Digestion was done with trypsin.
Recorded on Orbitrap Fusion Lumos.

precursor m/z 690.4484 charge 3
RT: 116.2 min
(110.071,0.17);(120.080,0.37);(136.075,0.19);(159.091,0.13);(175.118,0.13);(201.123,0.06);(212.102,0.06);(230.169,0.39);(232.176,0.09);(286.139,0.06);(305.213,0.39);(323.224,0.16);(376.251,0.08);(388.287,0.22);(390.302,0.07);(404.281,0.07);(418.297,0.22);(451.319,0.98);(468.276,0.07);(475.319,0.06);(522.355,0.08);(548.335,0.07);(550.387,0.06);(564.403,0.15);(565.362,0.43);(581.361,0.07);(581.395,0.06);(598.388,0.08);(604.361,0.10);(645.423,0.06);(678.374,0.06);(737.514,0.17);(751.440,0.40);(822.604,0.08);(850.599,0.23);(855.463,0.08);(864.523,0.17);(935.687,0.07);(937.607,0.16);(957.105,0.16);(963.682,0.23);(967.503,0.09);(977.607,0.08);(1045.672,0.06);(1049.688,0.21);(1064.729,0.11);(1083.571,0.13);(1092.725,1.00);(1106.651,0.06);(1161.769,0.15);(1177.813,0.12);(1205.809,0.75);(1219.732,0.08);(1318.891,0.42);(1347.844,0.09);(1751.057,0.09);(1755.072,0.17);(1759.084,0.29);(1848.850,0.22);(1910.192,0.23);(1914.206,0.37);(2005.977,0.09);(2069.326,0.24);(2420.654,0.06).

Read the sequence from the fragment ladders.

The precursor appears at m/z 690.4484 with charge 3+; its neutral mass is 2068.323 Da.

y series from the C-terminal end, starting value H2O + H+ (19.018):
y1 451.319: +432.301 = K(+304.21)
y2 565.362: +114.043 = N
y3 751.440: +186.078 = W
y4 864.523: +113.083 = L/I
y5 977.607: +113.084 = L/I
y6 1106.651: +129.044 = E
y7 1219.732: +113.081 = L/I
The last y ion falls 849.60 short of MH+, which corresponds to a mass that would fit K(+304.21) + L/I, after taking off the terminal +304.21

Start at 1.007 (a proton) and follow the b series from the N-terminus:
b1 737.514: +736.507 = K(+304.21) with the terminal +304.21
b2 850.599: +113.085 = L/I
b3 963.682: +113.083 = L/I
b4 1092.725: +129.043 = E
b5 1205.809: +113.084 = L/I
b6 1318.891: +113.082 = L/I
Taking water and the last b ion from MH+ leaves 732.43 = residues not identified by this step

The match is the peptide [TMTpro]-K[TMTpro]LLELLWNK[TMTpro]. Its calculated mass is 2068.323 Da. Caveat: nothing in these steps tells L from I.

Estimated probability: 0.99
Assigned peaks: imm(W) 159.091, whole tag 305.213, y1 451.319, y2-NH3 548.335, y2 565.362, b1 737.514, y3 751.440, a2 822.604, b2 850.599, y4 864.523, a3 935.687, b3 963.682, y5 977.607, a4 1064.729, b4 1092.725, y6 1106.651, a5 1177.813, b5 1205.809, y7 1219.732, b6 1318.891, parent 2069.326